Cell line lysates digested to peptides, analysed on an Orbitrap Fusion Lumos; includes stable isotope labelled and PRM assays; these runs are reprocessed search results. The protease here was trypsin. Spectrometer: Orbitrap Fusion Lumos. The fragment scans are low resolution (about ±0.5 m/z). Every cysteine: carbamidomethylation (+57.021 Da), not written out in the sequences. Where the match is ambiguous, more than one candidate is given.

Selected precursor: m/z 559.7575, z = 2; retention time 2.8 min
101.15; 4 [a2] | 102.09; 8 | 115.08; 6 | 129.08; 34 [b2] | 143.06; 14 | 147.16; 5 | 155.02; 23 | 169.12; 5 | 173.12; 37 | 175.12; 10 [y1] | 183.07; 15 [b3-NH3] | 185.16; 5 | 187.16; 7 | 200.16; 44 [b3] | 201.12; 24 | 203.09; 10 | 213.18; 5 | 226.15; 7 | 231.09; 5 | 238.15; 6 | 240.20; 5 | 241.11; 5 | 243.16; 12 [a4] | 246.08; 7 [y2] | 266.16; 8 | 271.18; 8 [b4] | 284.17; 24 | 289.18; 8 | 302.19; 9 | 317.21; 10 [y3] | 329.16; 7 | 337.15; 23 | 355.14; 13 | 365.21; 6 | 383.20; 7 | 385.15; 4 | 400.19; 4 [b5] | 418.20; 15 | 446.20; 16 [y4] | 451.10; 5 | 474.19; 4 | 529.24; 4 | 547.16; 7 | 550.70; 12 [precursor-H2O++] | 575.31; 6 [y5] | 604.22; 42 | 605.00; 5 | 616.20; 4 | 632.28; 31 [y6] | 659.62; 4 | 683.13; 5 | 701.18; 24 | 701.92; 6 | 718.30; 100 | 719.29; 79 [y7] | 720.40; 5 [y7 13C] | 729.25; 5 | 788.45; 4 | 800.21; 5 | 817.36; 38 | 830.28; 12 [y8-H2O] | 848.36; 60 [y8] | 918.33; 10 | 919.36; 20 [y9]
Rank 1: GAAAESGEEAAR
Confidence in the match: confident
PTMs: none; Formula: C43H71N15O20; Calculated mass: 1117.5000 Da; Explained intensity: 41%; Cleavages seen: 10 of 11; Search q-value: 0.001; Precursor neutral mass: 1117.500 Da; Residues whose order the peaks leave open: G1-A2